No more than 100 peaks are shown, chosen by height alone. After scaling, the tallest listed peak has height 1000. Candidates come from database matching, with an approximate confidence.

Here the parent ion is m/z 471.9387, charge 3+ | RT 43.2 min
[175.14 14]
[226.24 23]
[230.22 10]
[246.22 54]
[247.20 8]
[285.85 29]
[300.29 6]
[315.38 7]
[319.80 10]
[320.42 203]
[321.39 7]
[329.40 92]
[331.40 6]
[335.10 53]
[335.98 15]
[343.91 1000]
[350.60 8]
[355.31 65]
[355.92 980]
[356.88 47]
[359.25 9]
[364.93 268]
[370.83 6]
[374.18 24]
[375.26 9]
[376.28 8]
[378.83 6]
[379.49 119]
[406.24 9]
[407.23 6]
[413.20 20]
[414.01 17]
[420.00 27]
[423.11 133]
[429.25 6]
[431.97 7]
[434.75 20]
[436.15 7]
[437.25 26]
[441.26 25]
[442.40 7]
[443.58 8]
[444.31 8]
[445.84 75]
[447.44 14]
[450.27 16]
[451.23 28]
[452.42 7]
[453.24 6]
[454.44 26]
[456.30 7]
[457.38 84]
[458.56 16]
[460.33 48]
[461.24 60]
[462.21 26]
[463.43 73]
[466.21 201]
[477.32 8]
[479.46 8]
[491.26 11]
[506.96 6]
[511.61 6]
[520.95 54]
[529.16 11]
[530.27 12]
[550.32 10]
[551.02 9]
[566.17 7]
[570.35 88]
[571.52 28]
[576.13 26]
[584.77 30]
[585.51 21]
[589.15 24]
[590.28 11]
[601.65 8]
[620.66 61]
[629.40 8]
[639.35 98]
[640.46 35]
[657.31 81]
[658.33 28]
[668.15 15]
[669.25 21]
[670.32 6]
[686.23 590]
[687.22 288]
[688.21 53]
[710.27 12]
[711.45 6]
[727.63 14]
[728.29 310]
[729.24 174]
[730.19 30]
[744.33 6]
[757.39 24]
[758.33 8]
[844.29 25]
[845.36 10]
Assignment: [TMT6plex]-AGVISAPQSQAR
Assignment confidence: confident, 99%
Modifications: a TMT 6/10/11-plex tag on the N-terminus; Formula: C57[13C]4H105N18[15N]O19; Calculated monoisotopic mass: 1412.7939 Da; Matched intensity: 77%; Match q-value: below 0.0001; Source protein: Synaptojanin-1 (Synj1, Q8CHC4); Residues: 1199-1210; Organism: Mus musculus
What each peak is: 246.22: y2 | 329.40: b5++ | 343.91: y6++ | 355.92: b6-H2O++ | 364.93: b6++ | 374.18: y3 | 379.49: y7++ | 423.11: y8++ | 457.38: b3 | 458.56: b3 M+1 | 461.24: y4 | 466.21: precursor-H2O+++ | 570.35: b4 | 571.52: b4 M+1 | 584.77: b10++ | 589.15: y5 | 590.28: y5 M+1 | 639.35: b5-H2O | 640.46: b5-H2O M+1 | 657.31: b5 | 658.33: b5 M+1 | 686.23: y6 | 687.22: y6 M+1 | 728.29: b6 | 729.24: b6 M+1 | 757.39: y7 | 758.33: y7 M+1 | 844.29: y8 | 845.36: y8 M+1

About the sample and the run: The biological source of the sample is Mus musculus. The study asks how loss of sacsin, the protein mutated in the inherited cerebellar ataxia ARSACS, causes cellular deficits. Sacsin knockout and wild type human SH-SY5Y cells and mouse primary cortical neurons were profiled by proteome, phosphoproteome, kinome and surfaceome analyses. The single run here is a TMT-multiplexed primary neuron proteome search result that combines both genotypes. Protease for the digest: trypsin. The fragments were produced by CID. Fragments were measured at unit resolution, so match them within 0.5 m/z.